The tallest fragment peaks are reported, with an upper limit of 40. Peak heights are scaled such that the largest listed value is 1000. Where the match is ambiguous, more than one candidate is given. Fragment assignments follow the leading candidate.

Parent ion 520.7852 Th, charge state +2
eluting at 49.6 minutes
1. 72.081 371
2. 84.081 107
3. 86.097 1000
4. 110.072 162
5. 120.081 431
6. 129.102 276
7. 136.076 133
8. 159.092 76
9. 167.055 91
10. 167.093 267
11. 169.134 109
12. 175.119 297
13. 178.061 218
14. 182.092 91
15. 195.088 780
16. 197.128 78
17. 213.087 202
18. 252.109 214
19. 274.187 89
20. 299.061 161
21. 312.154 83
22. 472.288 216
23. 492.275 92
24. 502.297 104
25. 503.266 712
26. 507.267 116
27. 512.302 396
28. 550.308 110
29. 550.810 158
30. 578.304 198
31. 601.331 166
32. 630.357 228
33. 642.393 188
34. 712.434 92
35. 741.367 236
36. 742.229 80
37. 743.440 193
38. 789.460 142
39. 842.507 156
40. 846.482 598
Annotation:
175.119: y1+
472.288: y4+
642.393: y6+
789.460: y7+
846.482: y8+
492.275: y9++
195.088: b2+
252.109: b3+
167.093: a2+
86.097: imm. L/I
110.072: imm. H
120.081: imm. F
Rank 1: GHGFGIPSLR - 99%
Modifications: none; Formula: C47H73N15O12; Calculated mass: 1039.5563 Da; Share of listed intensity explained: 47%; Bonds covered: 6 of 9; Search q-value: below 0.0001; Organism: Paracoccus denitrificans; Stretches of unproven order: G5-I6, P7-L9
Likely co-fragmented peptide: QAVIQDLVR, 2+, precursor 521.30. Ions: y2+ 274.187, y4+ 502.297, y5+ 630.357, y6+ 743.440, y7+ 842.507

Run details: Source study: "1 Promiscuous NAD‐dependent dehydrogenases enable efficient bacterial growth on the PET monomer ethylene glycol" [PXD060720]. Derived from Paracoccus denitrificans SD1. Recorded for this sample: material: cells. Protease: trypsin. The peptide ions were fragmented by HCD; the mass spectrometer was Orbitrap Exploris 480.